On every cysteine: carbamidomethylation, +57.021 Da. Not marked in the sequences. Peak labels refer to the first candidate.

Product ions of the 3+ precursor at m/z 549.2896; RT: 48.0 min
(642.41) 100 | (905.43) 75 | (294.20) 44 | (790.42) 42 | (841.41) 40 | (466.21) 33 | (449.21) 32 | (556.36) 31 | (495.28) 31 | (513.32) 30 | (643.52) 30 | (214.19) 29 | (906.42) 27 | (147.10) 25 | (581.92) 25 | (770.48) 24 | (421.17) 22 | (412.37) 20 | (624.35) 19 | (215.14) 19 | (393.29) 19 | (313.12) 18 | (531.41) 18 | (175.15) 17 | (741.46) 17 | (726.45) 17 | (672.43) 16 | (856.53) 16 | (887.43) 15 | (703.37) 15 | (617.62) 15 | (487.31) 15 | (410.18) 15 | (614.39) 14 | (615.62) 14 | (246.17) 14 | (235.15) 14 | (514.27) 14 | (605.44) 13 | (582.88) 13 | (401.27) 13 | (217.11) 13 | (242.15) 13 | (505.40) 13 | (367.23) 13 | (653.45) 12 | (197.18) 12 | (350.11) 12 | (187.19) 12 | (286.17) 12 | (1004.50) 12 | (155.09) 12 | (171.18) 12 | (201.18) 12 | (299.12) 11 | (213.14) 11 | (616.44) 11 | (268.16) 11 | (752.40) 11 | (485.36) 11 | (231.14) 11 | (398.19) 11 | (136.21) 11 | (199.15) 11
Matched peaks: {"y1 +K": 147.10, "y2 +F": 294.20, "y3 +V": 393.29, "y3^2": 197.18, "y4 +Y": 556.36, "y5 +M[Oxidation]": 703.37, "y6 +S": 790.42, "y7 +D": 905.43, "y8 +V": 1004.50, "b2 +KL": 242.15, "b4 +GL": 412.37, "b5 +T": 513.32, "b6 +E": 642.41, "b7 +V": 741.46, "b8 +D": 856.53, "b5-H2O": 495.28, "b6-H2O": 624.35, "a2": 214.19, "a5": 485.36, "a6": 614.39, "immonium Y": 136.21, "b5 iso1": 514.27, "b6 iso1": 643.52, "y7 iso1": 906.42}
Interpretation: KLGLTEVDSM[Oxidation]YVFK
Reliability: secure, 99%
Modifications: oxidation on M10
Precursor mass error: +2.2 ppm
Matched intensity: 51%
Bonds covered: 11 of 13
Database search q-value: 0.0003
Taxon: Homo sapiens
Measured neutral mass: 1644.847 Da
Order not shown by the fragments: K1-L2, G3-L4

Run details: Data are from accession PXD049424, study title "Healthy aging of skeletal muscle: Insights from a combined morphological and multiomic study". Origin (species): Homo sapiens. Sample details: material: skeletal muscle biopsy; clinical group: healthy (no neuromuscular disorder); extract: whole tissue protein lysate, tryptic digest. Enzymatic digestion was performed using trypsin. How were the spectra acquired? On Orbitrap Fusion Lumos, using HCD. Fragment masses are of low resolution, good to about 0.5 m/z.